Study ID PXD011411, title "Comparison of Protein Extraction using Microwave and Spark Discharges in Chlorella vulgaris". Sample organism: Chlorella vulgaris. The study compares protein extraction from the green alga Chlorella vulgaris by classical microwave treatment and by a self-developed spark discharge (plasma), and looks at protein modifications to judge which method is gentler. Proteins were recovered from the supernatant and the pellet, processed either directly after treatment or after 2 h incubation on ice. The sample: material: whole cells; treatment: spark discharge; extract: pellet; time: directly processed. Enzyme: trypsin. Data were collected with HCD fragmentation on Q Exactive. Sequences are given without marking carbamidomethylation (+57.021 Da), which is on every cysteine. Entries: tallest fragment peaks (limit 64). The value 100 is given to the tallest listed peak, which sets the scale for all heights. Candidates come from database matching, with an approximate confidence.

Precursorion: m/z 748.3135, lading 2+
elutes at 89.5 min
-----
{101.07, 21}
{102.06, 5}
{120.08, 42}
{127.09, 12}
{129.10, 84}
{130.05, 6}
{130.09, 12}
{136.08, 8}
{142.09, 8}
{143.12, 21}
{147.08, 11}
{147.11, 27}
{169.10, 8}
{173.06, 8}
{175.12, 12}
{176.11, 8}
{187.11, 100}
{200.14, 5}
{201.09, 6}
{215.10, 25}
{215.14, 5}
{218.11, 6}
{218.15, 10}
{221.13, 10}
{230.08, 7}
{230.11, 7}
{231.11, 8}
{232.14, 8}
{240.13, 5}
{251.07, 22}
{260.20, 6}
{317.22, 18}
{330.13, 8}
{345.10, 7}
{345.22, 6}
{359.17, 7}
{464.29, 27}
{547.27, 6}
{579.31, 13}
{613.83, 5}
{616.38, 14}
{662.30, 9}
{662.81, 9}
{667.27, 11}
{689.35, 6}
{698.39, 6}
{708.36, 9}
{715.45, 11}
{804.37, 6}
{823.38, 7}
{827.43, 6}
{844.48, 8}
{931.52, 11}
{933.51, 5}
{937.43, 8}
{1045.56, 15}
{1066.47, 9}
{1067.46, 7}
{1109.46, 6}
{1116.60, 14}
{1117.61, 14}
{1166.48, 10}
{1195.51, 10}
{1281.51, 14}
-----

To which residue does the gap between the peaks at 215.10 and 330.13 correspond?
The spacing comes out at 115.03. That corresponds to aspartate (D), residue mass 115.03.

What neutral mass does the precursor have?
A neutral mass of 1494.612 Da follows from (m/z − 1.00728) × 2.

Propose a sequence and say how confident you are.
DVDGGDNDEDFGLK (confidence 0.99)

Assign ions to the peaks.
Imm-E (102.06), Imm-F (120.08), y_1-H2O+ (129.10), y_1-NH3+ (130.09), y_1+ (147.11), a_2+ (187.11), b_2+ (215.10), int(DGG) (230.08), y_2+ (260.20), y_3+ (317.22), b_3+ (330.13), int(DND) (345.10), y_4+ (464.29), y_5+ (579.31), y_6+ (708.36), y_7+ (823.38), y_8+ (937.43), y_11+ (1166.48), y_12+ (1281.51)
Looks chimeric with: FTQANSEVSALLGR, 2+, precursor 746.89. Ions: y_1+ (175.12), y_2+ (232.14), y_3+ (345.22), y_6+ (616.38), y_7+ (715.45), y_8+ (844.48), y_9+ (931.52), y_10+ (1045.56), y_11+ (1116.60)